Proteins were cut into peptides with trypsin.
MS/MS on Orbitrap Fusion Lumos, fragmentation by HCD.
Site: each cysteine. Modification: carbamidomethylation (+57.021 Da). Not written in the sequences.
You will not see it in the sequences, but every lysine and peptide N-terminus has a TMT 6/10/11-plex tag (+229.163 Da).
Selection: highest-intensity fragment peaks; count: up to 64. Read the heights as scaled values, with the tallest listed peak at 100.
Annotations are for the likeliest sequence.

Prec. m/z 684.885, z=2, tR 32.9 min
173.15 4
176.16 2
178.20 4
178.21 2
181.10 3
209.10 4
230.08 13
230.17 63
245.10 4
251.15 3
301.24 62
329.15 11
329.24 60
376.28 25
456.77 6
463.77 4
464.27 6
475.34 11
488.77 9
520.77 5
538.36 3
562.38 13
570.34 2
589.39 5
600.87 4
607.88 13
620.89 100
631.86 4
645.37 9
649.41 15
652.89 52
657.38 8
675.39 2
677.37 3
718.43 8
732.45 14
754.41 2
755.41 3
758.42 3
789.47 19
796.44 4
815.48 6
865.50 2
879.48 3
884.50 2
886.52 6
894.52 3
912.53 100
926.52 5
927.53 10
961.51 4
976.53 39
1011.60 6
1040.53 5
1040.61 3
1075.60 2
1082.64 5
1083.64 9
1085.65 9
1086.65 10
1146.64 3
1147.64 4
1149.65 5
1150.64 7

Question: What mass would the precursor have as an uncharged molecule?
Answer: Computed: 1367.755 Da. Method: (m/z − 1.00728) × 2.

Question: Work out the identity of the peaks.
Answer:
m/z 376.28: y1 +K
m/z 475.34: y2 +V
m/z 562.38: y3 +S
m/z 649.41: y4 +S
m/z 796.44: y5 +M[+15.9949]
m/z 1040.53: y7 +PM[+15.9949]
m/z 520.77: y7^2+
m/z 329.24: b1 +V
m/z 732.45: y5-64
m/z 879.48: y6-64
m/z 976.53: y7-64
m/z 488.77: y7-64^2+
m/z 301.24: a1
m/z 652.89: parent-64^2+
m/z 230.17: whole tag

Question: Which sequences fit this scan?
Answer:
  VPM[+15.9949]M[+15.9949]SSVK (0.99)